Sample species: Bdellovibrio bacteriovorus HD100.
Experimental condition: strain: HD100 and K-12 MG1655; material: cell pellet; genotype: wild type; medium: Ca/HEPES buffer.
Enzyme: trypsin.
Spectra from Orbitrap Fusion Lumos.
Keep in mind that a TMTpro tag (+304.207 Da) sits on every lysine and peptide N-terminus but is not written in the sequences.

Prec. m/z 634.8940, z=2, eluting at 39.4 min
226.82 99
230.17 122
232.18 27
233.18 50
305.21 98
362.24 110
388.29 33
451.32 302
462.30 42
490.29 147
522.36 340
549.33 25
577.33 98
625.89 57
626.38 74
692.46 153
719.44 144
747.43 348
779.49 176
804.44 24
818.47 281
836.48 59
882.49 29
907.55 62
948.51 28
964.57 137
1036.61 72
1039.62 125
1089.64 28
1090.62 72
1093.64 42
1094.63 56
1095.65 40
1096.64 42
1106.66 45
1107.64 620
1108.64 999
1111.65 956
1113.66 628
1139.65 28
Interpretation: GQSGIAK
ID confidence: 0.98
PTMs: only the fixed ones
Chemical formula: C43[13C]14H99N11[15N]4O16
Calculated mass: 1267.7745 Da
Mass error: -0.9 ppm
Matched intensity: 36%
Cleavages seen: 5 of 6
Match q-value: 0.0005
Fragment matches: 305.21 (whole tag) | 362.24 (b1) | 451.32 (y1) | 462.30 (a2) | 490.29 (b2) | 522.36 (y2) | 549.33 (a3) | 577.33 (b3) | 625.89 (parent-H2O^2) | 626.38 (parent-NH3^2) | 692.46 (y4) | 719.44 (a5) | 747.43 (b5) | 779.49 (y5) | 818.47 (b6) | 907.55 (y6)